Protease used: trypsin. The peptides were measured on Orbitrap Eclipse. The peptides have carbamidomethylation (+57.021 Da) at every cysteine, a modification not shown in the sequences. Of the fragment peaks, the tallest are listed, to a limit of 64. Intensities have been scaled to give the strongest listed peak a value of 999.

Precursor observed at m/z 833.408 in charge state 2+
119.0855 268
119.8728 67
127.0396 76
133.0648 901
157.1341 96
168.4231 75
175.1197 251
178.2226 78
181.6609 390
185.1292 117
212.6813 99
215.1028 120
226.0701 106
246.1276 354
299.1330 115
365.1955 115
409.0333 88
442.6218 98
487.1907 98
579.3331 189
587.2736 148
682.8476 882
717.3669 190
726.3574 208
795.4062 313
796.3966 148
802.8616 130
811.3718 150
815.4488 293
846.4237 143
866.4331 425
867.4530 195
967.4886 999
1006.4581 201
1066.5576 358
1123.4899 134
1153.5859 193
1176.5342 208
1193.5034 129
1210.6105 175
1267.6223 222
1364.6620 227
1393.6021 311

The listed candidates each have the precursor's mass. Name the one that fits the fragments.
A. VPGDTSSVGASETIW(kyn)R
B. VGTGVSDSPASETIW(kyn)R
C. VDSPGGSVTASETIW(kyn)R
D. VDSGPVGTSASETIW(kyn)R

C, which is VDSPGGSVTASETIW(kyn)R.

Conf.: 0.90
Peak labels: y1+ (175.1197), b2+ (215.1028), y2+ (365.1955), y4+ (579.3331), y13++ (682.8476), y14-H2O++ (717.3669), y14++ (726.3574), y6+ (795.4062), y7+ (866.4331), y8+ (967.4886), y9+ (1066.5576), y10+ (1153.5859), y11+ (1210.6105), y12+ (1267.6223), y13+ (1364.6620)